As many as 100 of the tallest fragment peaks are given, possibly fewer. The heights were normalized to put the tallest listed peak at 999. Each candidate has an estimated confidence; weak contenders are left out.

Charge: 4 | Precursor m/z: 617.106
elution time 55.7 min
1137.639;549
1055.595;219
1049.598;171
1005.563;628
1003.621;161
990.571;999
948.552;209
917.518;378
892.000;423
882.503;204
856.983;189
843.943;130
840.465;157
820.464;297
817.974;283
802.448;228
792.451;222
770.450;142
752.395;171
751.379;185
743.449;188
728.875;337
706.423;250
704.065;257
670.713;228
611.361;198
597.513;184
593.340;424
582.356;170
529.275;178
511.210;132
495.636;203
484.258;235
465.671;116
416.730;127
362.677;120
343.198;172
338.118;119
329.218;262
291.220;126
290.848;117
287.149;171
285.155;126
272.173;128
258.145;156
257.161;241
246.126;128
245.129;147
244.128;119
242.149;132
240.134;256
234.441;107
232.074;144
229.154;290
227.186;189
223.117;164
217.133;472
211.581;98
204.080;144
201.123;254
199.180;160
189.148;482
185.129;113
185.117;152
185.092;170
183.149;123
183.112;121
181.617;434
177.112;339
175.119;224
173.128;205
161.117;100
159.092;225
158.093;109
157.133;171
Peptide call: LSGVVGGLAQFERSVQLIKNPPR
Confidence in the match: confident
Alternative assignments: n/a
Modifications: none
Monoisotopic mass: 2464.3914 Da
Share of listed intensity explained: 28%
Protein: E3 ubiquitin-protein ligase UBR1 (Ubr1, Q9VX91)
Protein positions: 1282-1304
Residues whose order the peaks leave open: L1-S2, A9-Q10, F11-I18, K19-N20
Assigned peaks:
1005.563	y(18)++
1137.639	b(22)-NH3++
892.000	y(15)++
240.134	b(3)-H2O
201.123	b(2)
670.713	y(18)+++
175.119	y(1)
792.451	y(13)++
948.552	y(16)++
173.128	a(2)
882.503	b(10)
611.361	y(5)
343.198	internal SGVV
258.145	b(3)
185.117	y(3)++
242.149	internal GLA
272.173	y(2)
183.112	b(2)-H2O
244.128	internal SGV
158.093	y(1)-NH3

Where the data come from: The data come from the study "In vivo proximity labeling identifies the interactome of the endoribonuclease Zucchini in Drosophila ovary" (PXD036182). Taxon: Drosophila melanogaster. Experimental condition: material: ovary; extract: streptavidin-enriched biotinylated peptides. Proteolysis was carried out with trypsin. Tandem mass spectra were obtained on Orbitrap Eclipse by means of HCD fragmentation.